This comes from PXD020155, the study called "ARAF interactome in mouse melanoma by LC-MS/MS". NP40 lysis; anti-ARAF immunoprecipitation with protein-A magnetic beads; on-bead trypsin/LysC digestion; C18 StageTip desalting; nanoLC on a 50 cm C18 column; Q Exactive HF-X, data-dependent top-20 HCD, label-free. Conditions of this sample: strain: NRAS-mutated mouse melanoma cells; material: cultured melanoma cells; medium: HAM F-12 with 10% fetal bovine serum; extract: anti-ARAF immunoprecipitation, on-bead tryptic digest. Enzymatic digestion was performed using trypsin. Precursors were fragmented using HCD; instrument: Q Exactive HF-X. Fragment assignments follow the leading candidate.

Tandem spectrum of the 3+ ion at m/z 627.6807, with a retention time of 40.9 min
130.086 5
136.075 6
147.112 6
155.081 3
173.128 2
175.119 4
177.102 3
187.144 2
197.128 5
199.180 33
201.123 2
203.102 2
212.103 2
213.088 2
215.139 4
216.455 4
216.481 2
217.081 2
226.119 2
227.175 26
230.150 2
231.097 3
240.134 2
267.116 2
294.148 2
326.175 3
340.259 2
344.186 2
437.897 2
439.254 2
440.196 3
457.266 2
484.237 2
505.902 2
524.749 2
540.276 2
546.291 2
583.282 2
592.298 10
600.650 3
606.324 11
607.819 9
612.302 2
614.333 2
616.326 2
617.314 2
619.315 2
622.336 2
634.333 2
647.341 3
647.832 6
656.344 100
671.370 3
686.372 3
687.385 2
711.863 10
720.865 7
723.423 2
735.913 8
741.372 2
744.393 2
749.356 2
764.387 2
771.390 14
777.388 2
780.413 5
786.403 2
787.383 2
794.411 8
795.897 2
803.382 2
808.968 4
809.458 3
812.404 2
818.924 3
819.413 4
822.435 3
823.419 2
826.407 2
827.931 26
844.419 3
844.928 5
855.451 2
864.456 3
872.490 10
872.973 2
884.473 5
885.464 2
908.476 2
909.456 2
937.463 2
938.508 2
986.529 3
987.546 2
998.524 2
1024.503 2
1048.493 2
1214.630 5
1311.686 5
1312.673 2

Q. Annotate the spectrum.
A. 147.11 is y1 +K | 872.49 is y7 | 986.53 is y8 +N | 1214.63 is y10 +PM | 607.82 is y10^2+ | 1311.69 is y11 +P | 656.34 is y11^2+ | 720.87 is y12^2+ +E | 771.39 is y13^2+ +T | 827.93 is y14^2+ +L | 884.47 is y15^2+ +L | 227.18 is b2 +IL | 340.26 is b3 +L | 130.09 is y1-17 | 647.34 is y11-18^2+ | 647.83 is y11-17^2+ | 711.86 is y12-18^2+ | 818.92 is y14-18^2+ | 819.41 is y14-17^2+ | 199.18 is a2 | 187.14 is int. LT-28 | 197.13 is int. LT-18 | 203.10 is int. TE-28 | 212.10 is int. NP | 213.09 is int. TE-18 | 215.14 is int. LT | 230.15 is int. TK | 231.10 is int. TE | 440.20 is int. PPMN | 457.27 is int. LLTE

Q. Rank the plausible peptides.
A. ILLTEPPMNPTKNREK
Confidence in the match: confident, 99%

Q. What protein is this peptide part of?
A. Actin-related protein 2 (Actr2, P61161), residues 107 to 122 (not unique: other genes encoding it, 1).

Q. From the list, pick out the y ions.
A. y1, y7, y8, y10, y11, y12, y13, y14 and y15.

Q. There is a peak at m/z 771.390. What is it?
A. The ion observed at m/z 771.390 is y13^2+. It represents the last 13 residues (TEPPMNPTKNREK), charge 2+.